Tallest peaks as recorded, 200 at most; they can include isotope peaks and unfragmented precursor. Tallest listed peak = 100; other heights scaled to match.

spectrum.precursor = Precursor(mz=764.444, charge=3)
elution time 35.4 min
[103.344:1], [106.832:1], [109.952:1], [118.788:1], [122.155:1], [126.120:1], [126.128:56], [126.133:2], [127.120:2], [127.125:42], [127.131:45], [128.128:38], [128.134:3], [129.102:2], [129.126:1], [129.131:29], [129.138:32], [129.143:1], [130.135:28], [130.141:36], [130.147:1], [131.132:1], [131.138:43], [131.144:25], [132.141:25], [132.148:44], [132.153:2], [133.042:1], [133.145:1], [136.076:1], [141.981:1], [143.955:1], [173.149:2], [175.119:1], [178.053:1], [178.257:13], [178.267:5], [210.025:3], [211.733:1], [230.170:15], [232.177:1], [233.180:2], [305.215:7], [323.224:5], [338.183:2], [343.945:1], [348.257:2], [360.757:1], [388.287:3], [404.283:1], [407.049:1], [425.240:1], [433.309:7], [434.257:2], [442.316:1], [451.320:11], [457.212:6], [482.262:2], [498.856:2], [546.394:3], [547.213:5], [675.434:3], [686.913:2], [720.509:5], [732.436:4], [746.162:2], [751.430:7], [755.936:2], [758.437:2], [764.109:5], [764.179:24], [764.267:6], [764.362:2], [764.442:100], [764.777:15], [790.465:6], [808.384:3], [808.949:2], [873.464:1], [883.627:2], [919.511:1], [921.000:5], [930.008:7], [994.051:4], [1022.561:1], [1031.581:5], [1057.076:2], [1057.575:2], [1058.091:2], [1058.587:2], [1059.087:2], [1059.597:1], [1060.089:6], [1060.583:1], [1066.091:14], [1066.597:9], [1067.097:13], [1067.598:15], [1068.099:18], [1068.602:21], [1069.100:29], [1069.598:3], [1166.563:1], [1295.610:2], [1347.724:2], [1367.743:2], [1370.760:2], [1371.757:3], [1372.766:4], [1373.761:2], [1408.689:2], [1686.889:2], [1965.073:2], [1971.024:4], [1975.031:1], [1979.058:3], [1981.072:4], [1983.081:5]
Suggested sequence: K[TMTpro]LEDEC[Carbamidomethyl]SELK[TMTpro]K[TMTpro] - fairly high, 95%
Molecular formula: C81[13C]21H174N18[15N]6O31S
Intensity explained: 67%
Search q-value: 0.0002
Neutral mass: 2290.310 Da
Residues the ladder does not order: C6-S7
Peak annotations:
451.320,y1
883.627,y2
442.316,y2^2
498.856,y3^2
686.913,y6^2
751.430,y7^2
808.949,y8^2
873.464,y9^2
930.008,y10^2
546.394,b2
675.434,b3
790.465,b4
919.511,b5
1166.563,b7
1295.610,b8
1408.689,b9
921.000,b10^2
433.309,y1-H2O
758.437,p-H2O^3
764.442,p^3
133.042,Imm-C(cam)
305.215,cleaved tag
126.120,tag reporter
126.128,tag reporter
126.133,tag reporter
127.120,tag reporter
127.125,tag reporter
127.131,tag reporter
128.128,tag reporter
128.134,tag reporter
129.126,tag reporter
129.131,tag reporter
129.138,tag reporter
129.143,tag reporter
130.135,tag reporter
130.141,tag reporter
130.147,tag reporter
131.132,tag reporter
131.138,tag reporter
131.144,tag reporter
132.141,tag reporter
132.148,tag reporter
132.153,tag reporter
133.145,tag reporter
764.777,p^3 13C

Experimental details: Species of origin: Mus musculus. The sample: material: heart. Enzymatic digestion was performed using trypsin. How were the spectra acquired? On Orbitrap Fusion Lumos, using HCD.